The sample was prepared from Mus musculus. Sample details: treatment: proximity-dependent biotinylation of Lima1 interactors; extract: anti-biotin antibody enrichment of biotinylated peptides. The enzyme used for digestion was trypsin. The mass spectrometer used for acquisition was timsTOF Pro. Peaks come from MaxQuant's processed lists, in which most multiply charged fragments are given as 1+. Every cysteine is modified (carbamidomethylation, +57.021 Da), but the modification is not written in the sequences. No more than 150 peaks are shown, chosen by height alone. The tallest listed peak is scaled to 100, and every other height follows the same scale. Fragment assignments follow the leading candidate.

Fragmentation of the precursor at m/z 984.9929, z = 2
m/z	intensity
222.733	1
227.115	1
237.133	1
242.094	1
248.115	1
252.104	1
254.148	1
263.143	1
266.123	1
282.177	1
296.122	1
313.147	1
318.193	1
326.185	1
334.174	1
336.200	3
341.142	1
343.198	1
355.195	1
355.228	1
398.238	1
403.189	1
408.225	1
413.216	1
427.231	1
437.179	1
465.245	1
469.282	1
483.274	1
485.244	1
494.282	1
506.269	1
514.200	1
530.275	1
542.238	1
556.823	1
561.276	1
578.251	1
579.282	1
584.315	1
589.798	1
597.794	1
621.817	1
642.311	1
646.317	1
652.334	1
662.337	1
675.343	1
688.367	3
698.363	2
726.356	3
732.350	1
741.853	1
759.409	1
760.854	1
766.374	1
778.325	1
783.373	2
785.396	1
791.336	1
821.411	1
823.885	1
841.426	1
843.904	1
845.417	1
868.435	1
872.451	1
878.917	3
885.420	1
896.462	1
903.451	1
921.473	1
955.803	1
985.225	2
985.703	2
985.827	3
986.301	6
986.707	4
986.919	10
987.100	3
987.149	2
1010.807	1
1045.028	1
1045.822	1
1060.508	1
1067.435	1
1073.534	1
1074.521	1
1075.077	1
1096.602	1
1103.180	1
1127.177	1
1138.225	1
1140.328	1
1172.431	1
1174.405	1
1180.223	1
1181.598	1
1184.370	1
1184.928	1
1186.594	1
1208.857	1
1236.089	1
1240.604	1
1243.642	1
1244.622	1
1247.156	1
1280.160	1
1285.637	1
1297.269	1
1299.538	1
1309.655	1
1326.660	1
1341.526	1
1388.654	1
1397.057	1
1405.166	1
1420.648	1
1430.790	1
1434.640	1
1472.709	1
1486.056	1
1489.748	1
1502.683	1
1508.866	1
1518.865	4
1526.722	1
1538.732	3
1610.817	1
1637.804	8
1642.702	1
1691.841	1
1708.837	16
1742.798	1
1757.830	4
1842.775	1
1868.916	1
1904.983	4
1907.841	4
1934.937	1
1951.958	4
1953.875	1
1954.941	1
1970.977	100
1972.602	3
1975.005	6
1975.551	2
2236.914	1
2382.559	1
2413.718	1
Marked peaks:
mz,ion
227.115,y2
326.185,y3
427.231,y4
845.417,y8
1073.534,y10
1186.594,y11
1243.642,y12
878.917,y16++
465.245,b4
579.282,b5
726.356,b6
783.373,b7
896.462,b8
1181.598,b11
561.276,b5-H2O
698.363,a6
Top candidate: VIHDNFGIVEGLM[+15.9949]TTVHA
Match probability: 90%
Formula: C87H137N23O27S
Intensity explained: 7%
Measured neutral mass: 1967.971 Da
Cleavage: one end was not made by the enzyme
Order taken from the database: V1-I2, H3-D4, V9-E10, L12-T14, H17-A18